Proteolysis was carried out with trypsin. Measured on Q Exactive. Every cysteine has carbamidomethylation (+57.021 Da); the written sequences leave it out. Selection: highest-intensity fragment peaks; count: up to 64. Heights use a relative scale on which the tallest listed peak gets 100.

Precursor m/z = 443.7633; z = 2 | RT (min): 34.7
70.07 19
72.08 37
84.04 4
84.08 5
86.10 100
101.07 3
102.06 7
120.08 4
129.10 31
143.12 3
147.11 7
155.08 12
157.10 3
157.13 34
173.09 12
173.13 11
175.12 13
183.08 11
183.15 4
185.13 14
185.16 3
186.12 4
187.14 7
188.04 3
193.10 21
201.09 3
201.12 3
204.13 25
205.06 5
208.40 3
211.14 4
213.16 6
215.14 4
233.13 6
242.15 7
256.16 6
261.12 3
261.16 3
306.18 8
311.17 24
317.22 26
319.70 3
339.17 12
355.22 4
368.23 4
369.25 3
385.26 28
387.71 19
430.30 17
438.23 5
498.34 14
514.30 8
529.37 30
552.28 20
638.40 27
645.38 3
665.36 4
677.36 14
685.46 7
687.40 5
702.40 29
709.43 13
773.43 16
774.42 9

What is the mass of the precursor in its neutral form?
Applying (m/z − 1.00728) × 2 yields 885.512 Da.

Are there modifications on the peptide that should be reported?
Yes: oxidation on M4.

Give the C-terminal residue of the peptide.
Arginine, symbol R.

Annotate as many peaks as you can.
175.12 y(1), 385.26 y(3), 498.34 y(4), 645.38 y(5), 702.40 y(6), 773.43 y(7), 185.13 b(2), 242.15 b(3), 368.23 y(3)-NH3, 638.40 y(6)-CH4SO, 709.43 y(7)-CH4SO, 157.13 a(2), 70.07 immonium P, 86.10 immonium L/I

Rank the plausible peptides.
LAGM[+15.9949]LPLR [99%]
Probably co-isolated: EAGVVILGK [z=2] - 147.11 y(1), 201.09 b(2), 204.13 y(2), 317.22 y(3), 430.30 y(4), 529.37 y(5), 685.46 y(7)